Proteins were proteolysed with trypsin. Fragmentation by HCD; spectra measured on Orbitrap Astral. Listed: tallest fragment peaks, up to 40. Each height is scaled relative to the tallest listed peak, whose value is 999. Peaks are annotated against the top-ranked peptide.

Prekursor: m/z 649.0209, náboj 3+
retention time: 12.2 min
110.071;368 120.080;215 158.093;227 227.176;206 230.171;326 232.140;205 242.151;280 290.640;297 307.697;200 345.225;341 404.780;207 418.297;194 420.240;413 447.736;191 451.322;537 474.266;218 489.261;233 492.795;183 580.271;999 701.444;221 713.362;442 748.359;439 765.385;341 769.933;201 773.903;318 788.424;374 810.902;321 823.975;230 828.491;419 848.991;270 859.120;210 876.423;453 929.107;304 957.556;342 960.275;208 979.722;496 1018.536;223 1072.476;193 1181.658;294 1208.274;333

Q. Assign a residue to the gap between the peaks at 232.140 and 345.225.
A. Peak-to-peak difference 113.085; matches leucine or isoleucine (L/I), residue mass 113.084.

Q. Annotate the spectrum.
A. 158.09: y_1-NH3 | 232.14: y_2 | 345.23: y_3 | 420.24: b_1 | 474.27: y_4 | 580.27: b_2 | 748.36: b_4 | 828.49: y_7 | 876.42: b_5

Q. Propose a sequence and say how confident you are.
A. [TMTpro]-DC[Carbamidomethyl]PAQLQQLLELGR
Confidence: 99%

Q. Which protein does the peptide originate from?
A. Hereditary hemochromatosis protein (HFE, Q30201), residues 186 to 199.

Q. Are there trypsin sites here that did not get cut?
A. No, none.

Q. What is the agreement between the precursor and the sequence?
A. Calculated m/z: 649.0214; error: -0.8 ppm.

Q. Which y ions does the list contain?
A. y2, y3, y4 and y7.